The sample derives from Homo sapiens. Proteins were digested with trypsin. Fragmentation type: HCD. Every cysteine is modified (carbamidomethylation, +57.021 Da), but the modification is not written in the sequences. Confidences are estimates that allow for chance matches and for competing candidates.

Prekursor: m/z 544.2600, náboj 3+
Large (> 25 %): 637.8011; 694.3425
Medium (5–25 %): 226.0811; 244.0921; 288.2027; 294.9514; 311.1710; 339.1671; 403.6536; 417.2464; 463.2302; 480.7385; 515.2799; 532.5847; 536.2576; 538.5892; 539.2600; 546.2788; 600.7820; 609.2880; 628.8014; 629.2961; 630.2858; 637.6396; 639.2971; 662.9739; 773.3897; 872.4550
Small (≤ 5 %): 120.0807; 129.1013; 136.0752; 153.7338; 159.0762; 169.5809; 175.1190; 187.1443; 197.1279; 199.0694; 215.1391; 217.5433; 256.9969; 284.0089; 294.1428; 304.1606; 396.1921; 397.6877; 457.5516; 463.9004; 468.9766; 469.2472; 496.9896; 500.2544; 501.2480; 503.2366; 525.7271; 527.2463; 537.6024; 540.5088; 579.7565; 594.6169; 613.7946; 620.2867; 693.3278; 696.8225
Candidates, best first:
1) Q[Deamidated]NLGQEREEEEIR (75%)
2) QN[Deamidated]LGQEREEEEIR (20%)
Protein's organism: Homo sapiens
Precursor neutral mass: 1629.758 Da
Interpreted peaks for the first candidate: y10++ at 637.8011 | y11++ at 694.3425 | y9++ at 609.2880 | y10-NH3++ at 629.2961 | y11+++ at 463.2302 | y10-H2O++ at 628.8014 | b2 at 244.0921 | y4 at 546.2788 | y7++ at 480.7385 | b3-H2O at 339.1671 | y8-H2O++ at 536.2576 | precursor-NH3+++ at 538.5892 | y3 at 417.2464 | y2 at 288.2027 | y9-NH3++ at 600.7820 | b2-H2O at 226.0811 | y1 at 175.1190 | y12+++ at 501.2480 | b4-H2O at 396.1921